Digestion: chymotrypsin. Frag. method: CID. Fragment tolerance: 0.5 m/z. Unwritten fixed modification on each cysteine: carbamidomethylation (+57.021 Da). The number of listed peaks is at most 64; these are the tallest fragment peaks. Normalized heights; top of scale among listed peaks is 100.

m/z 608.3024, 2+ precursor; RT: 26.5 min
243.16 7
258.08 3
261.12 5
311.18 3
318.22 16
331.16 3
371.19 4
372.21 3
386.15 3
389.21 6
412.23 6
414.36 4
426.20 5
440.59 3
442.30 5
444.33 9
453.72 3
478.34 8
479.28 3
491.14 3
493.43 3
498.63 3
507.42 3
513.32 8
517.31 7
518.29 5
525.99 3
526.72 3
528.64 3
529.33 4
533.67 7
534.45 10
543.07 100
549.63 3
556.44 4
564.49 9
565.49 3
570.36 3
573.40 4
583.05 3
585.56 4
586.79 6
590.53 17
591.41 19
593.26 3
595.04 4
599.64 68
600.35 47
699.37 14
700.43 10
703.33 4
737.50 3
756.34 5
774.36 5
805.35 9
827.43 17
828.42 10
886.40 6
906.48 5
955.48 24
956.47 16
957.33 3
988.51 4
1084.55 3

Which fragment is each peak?
243.16 = y2-H2O | 261.12 = y2 | 371.19 = y3-H2O | 389.21 = y3 | 478.34 = b10^2+ | 513.32 = b5 | 517.31 = y5 | 543.07 = b11^2+ | 570.36 = b6 | 599.64 = precursor-H2O^2+ | 699.37 = b7 | 703.33 = y7 | 774.36 = y8 | 827.43 = b9 | 828.42 = b9 isotope | 955.48 = b10 | 956.47 = b10 isotope | 988.51 = y10 | 1084.55 = b11

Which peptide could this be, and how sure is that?
ARVDAGEGAQEL
Posterior probability: 0.99

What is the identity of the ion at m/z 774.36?
m/z 774.36: y8, the last 8 residues (AGEGAQEL), charge 1+.

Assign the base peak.
mz=543.07; ion=b11^2+; description=the first 11 residues (ARVDAGEGAQE), charge 2+

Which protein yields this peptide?
Nectin-4 (NECTIN4, Q96NY8), residues 68 to 79.

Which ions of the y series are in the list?
y2, y3, y5, y7, y8 and y10.